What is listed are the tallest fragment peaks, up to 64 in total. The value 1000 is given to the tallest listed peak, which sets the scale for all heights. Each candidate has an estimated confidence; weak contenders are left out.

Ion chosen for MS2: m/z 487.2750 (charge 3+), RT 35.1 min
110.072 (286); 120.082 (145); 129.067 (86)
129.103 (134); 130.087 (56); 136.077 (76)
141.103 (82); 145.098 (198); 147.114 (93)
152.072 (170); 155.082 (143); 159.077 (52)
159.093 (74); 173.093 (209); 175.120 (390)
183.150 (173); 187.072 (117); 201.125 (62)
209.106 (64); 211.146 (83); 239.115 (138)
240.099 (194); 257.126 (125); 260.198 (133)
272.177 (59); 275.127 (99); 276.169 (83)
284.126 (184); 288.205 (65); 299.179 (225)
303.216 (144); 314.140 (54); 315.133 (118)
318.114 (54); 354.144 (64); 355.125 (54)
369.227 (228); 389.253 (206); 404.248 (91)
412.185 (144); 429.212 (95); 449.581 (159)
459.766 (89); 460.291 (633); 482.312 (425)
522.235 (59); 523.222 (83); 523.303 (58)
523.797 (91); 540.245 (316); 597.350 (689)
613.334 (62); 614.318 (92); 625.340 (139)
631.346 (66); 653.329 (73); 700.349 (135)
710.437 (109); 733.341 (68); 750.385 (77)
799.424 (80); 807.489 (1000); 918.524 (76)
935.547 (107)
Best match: LPGEQQPLHALTR
Confidence in the match: high
Calculated mass: 1458.7943 Da
Intensity explained: 61%
Backbone bonds with an ion: 10 of 12
Source protein: Insulin-like growth factor-binding protein 1 (IGFBP1, P08833)
Observed mass: 1458.803 Da
Peaks accounted for: y1 at 175.120; y2 at 276.169; y3 at 389.253; y4 at 460.291; y5 at 597.350; y5++ at 299.179; y6 at 710.437; y7 at 807.489; y7++ at 404.248; y8 at 935.547; y11++ at 625.340; y12+++ at 449.581; b2 at 211.146; b6 at 653.329; b7 at 750.385; y8-NH3 at 918.524; y8-NH3++ at 459.766; y9-H2O++ at 523.303; y9-NH3++ at 523.797; a2 at 183.150; PG internal at 155.082; GE-CO internal at 159.077; GE internal at 187.072; HA internal at 209.106; QQ internal at 257.126; PGE internal at 284.126; GEQ internal at 315.133; PGEQ internal at 412.185; PGEQQ internal at 540.245; H immonium at 110.072

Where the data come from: Sample: Homo sapiens. Fragmentation technique: HCD.